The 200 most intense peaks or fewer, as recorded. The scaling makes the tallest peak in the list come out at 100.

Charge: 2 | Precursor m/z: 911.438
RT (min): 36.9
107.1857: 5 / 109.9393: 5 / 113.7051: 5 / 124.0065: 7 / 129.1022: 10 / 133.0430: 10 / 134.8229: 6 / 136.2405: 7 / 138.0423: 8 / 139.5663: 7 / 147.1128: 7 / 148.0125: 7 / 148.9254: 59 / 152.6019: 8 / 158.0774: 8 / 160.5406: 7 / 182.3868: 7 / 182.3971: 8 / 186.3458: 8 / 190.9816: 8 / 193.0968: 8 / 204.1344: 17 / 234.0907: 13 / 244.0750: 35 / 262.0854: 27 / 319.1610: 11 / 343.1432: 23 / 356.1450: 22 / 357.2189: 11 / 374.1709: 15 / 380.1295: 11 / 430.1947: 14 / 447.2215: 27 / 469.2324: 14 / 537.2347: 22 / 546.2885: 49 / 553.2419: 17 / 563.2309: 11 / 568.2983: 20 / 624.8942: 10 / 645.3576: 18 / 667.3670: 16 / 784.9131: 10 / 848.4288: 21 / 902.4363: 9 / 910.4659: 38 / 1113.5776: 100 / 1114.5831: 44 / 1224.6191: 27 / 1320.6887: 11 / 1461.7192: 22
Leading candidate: C[Carbamidomethyl]TVGYQPEELVVQDGK (confidence 0.99)
Chemical formula: C78H124N20O28S
Share of listed intensity explained: 61%
Bond coverage: 9 of 15
Observed mass: 1820.861 Da
Interpreted peaks: y(1)-H2O (129.1022) | a(1) (133.0430) | y(1) (147.1128) | y(2) (204.1344) | a(2) (234.0907) | b(2)-H2O (244.0750) | b(2) (262.0854) | y(3) (319.1610) | b(3)-H2O (343.1432) | int. PEE (356.1450) | y(4)-NH3 (430.1947) | y(4) (447.2215) | int. PEEL (469.2324) | y(5) (546.2885) | b(5)-H2O (563.2309) | int. PEELV (568.2983) | y(6) (645.3576) | int. PEELVV (667.3670) | precursor-H2O(2+) (902.4363) | y(10) (1113.5776) | y(10) M+1 (1114.5831) | y(11)-NH3 (1224.6191) | y(13) (1461.7192)

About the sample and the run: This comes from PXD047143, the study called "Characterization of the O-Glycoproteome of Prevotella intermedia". The sample was taken from Prevotella intermedia ATCC 25611 = DSM 20706. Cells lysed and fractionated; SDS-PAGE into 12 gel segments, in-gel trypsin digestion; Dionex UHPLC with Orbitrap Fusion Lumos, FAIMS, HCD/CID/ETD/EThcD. Conditions of this sample: strain: ATCC 25611. For digestion, trypsin was used. What were the spectra measured on? Orbitrap Fusion Lumos.